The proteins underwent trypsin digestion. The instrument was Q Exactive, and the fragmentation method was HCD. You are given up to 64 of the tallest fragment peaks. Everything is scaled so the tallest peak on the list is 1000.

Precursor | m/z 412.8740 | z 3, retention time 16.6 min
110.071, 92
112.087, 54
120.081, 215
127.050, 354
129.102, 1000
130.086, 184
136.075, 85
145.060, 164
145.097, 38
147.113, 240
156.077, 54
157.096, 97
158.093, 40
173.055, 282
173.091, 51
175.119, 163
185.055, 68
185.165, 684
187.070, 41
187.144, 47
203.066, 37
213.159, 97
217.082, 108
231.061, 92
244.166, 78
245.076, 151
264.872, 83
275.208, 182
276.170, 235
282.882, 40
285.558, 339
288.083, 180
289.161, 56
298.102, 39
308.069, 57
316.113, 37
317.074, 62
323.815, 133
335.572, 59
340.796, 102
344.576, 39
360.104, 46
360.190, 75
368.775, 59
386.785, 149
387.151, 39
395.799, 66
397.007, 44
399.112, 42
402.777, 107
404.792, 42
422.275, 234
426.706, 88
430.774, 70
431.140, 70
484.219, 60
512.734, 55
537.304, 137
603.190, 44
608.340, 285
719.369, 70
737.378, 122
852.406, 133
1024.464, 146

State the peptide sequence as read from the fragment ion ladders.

Precursor record: m/z 412.8740 | charge 3+ | neutral mass 1235.600 Da.

y ladder, read from the C-terminal end, beginning with water plus a proton (19.018):
y1 147.113: +128.095 = K
y2 275.208: +128.095 = K
y3 422.275: +147.067 = F
y4 537.304: +115.029 = D
y5 608.340: +71.036 = A
y6 737.378: +129.038 = E
y7 852.406: +115.028 = D
y9 1024.464: +172.058 = a gap consistent with D + G
Last y ion to MH+: 212.14 = a gap consistent with L/I + V

So far the sequence reads <212.14><172.058>DEADFKK, with masses in place of the unread parts.

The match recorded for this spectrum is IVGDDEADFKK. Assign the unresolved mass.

- IV: calculated 212.152, observed 212.14
- GD: calculated 172.048, observed 172.058
Calculated mass 1235.603 Da; observed 1235.600 Da.

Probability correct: 0.99
Annotation: [(120.081, "F immonium"), (129.102, "y1-H2O"), (130.086, "y1-NH3"), (147.113, "y1"), (185.165, "a2"), (213.159, "b2"), (275.208, "y2"), (288.083, "internal-GDD"), (298.102, "internal-DEA-H2O"), (316.113, "internal-DEA"), (360.104, "internal-DDE"), (360.190, "y6-H2O(2+)"), (387.151, "internal-VGDD"), (422.275, "y3"), (426.706, "y7(2+)"), (431.140, "internal-DDEA"), (484.219, "y8(2+)"), (512.734, "y9(2+)"), (537.304, "y4"), (608.340, "y5"), (719.369, "y6-H2O"), (737.378, "y6"), (852.406, "y7"), (1024.464, "y9")]